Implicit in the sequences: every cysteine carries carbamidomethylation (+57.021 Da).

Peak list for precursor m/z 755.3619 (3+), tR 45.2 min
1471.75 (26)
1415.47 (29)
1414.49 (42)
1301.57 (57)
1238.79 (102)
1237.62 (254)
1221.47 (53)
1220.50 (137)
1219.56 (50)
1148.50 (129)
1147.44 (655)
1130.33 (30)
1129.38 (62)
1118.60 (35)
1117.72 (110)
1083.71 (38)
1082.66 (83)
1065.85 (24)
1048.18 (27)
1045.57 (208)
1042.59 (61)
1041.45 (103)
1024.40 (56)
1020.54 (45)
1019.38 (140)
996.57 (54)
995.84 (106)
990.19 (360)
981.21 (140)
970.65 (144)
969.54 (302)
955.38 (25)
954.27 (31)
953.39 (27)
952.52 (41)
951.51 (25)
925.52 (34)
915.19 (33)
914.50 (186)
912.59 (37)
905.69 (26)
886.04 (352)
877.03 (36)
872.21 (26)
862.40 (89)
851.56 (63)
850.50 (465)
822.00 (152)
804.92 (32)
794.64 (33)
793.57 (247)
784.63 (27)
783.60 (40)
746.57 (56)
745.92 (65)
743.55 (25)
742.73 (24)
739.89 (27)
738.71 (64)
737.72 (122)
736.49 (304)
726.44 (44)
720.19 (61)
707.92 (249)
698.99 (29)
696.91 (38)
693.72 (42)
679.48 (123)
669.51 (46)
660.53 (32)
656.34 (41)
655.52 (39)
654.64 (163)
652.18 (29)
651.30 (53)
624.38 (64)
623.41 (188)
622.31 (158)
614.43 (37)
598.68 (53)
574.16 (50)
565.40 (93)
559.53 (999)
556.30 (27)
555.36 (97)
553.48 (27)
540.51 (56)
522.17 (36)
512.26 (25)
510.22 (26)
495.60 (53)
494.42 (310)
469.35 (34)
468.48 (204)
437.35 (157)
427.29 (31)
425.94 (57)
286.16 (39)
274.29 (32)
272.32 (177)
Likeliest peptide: VWPGSETDFQPGLGGGGGAGYVR, near certain, 99%
Modified residues: none | Monoisotopic mass: 2263.0658 Da | Precursor mass error: -0.8 ppm | Share of listed intensity explained: 58% | Backbone bonds with an ion: 16 of 22 | Observed mass: 2263.064 Da | Residues the ladder does not order: V1-W2, P3-E6, T7-D8, P11-G12
Peak labels: y2 274.29 | b2 286.16 | y3 437.35 | y4 494.42 | y4 M+1 495.60 | y13++ 559.53 | y5 565.40 | y6 622.31 | b6 656.34 | y7 679.48 | y15++ 696.91 | b13++ 707.92 | y8 736.49 | y9 or b16++ 793.57 | b17++ 822.00 | y10 850.50 | y10 M+1 851.56 | b19++ 886.04 | b20++ 914.50 | y21-H2O++ 981.21 | y21++ 990.19 | b21++ 995.84 | b9 1019.38 | b22++ 1045.57 | y13 1117.72 | y13 M+1 1118.60 | b10 1147.44 | b10 M+1 1148.50 | b12 1301.57 | b14 1471.75

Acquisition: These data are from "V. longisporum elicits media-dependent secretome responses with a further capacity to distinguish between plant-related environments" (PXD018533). The biological material was derived from Verticillium longisporum. Sample details: strain: Vl43; material: culture supernatant (exoproteome); medium: simulated xylem medium; time: 4 days in test medium after 4 days pre-culture. Proteolysis was carried out with trypsin. Precursors were fragmented using CID; instrument: LTQ Orbitrap Velos. Low-resolution MS/MS; allow 0.5 m/z on fragment masses.